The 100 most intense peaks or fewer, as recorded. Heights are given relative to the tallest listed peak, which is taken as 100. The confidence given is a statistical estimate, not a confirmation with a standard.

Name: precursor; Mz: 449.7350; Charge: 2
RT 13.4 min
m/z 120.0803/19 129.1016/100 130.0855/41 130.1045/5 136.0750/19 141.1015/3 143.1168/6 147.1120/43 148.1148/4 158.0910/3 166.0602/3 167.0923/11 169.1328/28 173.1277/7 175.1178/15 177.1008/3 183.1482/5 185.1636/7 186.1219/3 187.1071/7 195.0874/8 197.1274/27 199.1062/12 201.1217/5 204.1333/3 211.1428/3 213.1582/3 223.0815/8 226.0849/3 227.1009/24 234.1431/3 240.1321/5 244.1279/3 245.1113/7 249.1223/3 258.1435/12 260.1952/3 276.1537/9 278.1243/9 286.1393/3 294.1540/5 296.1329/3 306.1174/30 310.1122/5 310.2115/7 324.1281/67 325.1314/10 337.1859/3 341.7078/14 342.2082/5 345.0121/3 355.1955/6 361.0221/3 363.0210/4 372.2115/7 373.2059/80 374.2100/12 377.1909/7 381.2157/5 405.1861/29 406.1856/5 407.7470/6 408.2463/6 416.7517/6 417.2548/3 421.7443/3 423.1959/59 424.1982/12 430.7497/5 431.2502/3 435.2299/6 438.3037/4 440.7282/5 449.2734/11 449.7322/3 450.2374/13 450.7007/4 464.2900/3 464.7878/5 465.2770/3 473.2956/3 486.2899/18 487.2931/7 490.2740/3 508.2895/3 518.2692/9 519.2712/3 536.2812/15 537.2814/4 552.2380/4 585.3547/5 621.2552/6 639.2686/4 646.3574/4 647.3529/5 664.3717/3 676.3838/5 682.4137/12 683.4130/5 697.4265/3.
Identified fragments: 129.1016 is y1-H2O; 423.1959 is b4; 147.1120 is y1; 130.0855 is y1-NH3; 405.1861 is b4-H2O; 424.1982 is b4 M+1; 195.0874 is a2; 223.0815 is b2; 621.2552 is b6-H2O; 676.3838 is y6; 130.1045 is y1-H2O M+1; 406.1856 is b4-H2O M+1; 440.7282 is precursor-H2O++; 310.1122 is b3; 639.2686 is b6; 148.1148 is y1 M+1; 552.2380 is b5; 449.7322 is precursor++; 260.1952 is y2
Suggested sequence: (+27.99)-GHSLESIK
Confidence: 90%
Next best: none
PTMs: formylation on the N-terminus
Precursor mass error: -0.2 ppm
Protein: Phosphoribulokinase, chloroplastic (At1g32060, P25697)
Neutral mass: 897.455 Da
Order taken from the database: G1-H2

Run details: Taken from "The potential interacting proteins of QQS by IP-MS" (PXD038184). The sample is from Arabidopsis thaliana. Experimental condition: material: anthers; time: flower stage 12-15; extract: immunoprecipitate. Digestion enzyme: trypsin. Data were collected with HCD fragmentation on LTQ.